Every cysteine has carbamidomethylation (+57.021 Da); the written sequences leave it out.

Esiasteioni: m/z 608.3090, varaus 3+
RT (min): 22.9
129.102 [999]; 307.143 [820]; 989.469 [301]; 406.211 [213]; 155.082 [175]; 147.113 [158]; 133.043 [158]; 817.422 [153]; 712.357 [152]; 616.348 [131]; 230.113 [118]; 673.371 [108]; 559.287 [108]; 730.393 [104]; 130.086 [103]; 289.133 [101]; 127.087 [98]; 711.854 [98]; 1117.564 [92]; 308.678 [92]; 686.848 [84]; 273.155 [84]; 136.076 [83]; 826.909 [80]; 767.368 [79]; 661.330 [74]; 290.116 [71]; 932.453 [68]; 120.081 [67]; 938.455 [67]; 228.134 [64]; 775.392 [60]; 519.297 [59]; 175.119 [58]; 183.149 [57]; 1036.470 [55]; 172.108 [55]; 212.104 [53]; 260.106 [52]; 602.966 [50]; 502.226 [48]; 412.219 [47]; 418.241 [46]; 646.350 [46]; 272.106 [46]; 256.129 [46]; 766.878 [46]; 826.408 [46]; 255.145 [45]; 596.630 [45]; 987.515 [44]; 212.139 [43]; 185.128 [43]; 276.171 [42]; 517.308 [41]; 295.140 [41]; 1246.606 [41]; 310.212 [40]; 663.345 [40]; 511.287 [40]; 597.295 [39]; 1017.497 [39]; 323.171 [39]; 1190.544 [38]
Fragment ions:
  147.113 y1 +K
  307.143 y2 +C
  406.211 y3 +V
  519.297 y4 +L
  616.348 y5 +P
  308.678 y5^2
  673.371 y6 +G
  730.393 y7 +G
  817.422 y8 +S
  932.453 y9 +D
  989.469 y10 +G
  1117.564 y11 +K
  661.330 y13^2 +GF
  711.854 y14^2 +T
  826.408 y16^2 +TQ
  172.108 b1 +[+43.0058]-K
  273.155 b2 +T
  559.287 b5 +QTG
  129.102 y1-H2O
  130.086 y1-NH3
  289.133 y2-H2O
  290.116 y2-NH3
  766.878 y15-H2O^2
  767.368 y15-NH3^2
  255.145 b2-H2O
  256.129 b2-NH3
  1190.544 b12-NH3
  127.087 int(GP-CO)
  155.082 int(GP)
  212.104 int(GGP)
  230.113 int(TQ)
  260.106 int(VC)
  276.171 int(FK)
  310.212 int(PLV)
  120.081 imm F
  133.043 imm C(cam)
  712.357 y14^2 isotope
  826.909 y16^2 isotope
Top candidate: [+43.0058]-KTQTGFKGDSGGPLVCK
Reliability: firm, 99%
Monoisotopic mass: 1821.9043 Da; Explained intensity: 80%; Observed mass: 1821.905 Da

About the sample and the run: Species sampled: Homo sapiens. Protease: trypsin. Precursor fragmentation: HCD.